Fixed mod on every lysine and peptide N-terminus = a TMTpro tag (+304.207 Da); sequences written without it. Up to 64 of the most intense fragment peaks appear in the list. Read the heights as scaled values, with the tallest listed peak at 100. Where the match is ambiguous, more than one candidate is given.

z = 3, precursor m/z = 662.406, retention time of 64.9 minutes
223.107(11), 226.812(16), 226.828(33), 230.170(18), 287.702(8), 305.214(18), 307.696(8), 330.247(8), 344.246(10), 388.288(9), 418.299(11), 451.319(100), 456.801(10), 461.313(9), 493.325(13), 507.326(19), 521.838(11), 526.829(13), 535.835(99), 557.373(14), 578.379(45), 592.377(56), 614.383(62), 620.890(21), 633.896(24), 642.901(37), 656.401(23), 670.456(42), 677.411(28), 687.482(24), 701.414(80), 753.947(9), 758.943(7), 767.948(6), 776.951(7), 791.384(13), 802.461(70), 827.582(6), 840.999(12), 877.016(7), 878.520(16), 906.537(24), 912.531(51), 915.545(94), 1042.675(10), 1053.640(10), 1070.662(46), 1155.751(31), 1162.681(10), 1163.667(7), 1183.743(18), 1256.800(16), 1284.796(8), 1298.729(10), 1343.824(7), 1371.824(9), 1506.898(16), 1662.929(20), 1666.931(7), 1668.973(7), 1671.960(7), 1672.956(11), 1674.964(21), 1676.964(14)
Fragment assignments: 287.702 (b2^2) | 305.214 (cleaved tag) | 307.696 (y2^2) | 344.246 (b3^2) | 451.319 (y1) | 456.801 (b6^2) | 461.313 (b1) | 507.326 (b7^2) | 526.829 (b8-H2O^2) | 535.835 (b8^2) | 557.373 (b2-NH3) | 592.377 (b9^2) | 614.383 (y2) | 633.896 (b10-H2O^2) | 642.901 (b10^2) | 656.401 (precursor-H2O^3) | 670.456 (b3-NH3) | 677.411 (b11-H2O^2) | 687.482 (b3) | 701.414 (y3) | 753.947 (y12-H2O^2) | 758.943 (b12-H2O^2) | 767.948 (b12^2) | 802.461 (y4) | 915.545 (y5) | 1042.675 (a8) | 1053.640 (b8-NH3) | 1070.662 (b8) | 1155.751 (a9) | 1183.743 (b9) | 1256.800 (a10) | 1284.796 (b10) | 1298.729 (y10) | 1343.824 (a11) | 1371.824 (b11)
Candidate sequences:
* RLIPAGTGLTSYK (confident, 99%)
PTMs: only the fixed ones
Calculated monoisotopic mass: 1984.1966 Da
Explained intensity: 70%
Backbone bonds with an ion: 10 of 12
Protein: DNA-directed RNA polymerase subunit beta' (rpoC, Q6MJ10)
Organism: Bdellovibrio bacteriovorus
Precursor neutral mass: 1984.196 Da
Specificity: one end was not made by the enzyme
Residues the ladder does not order: P4-G6

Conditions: Proteins were subjected to digestion with trypsin. What were the spectra measured on? Orbitrap Fusion Lumos.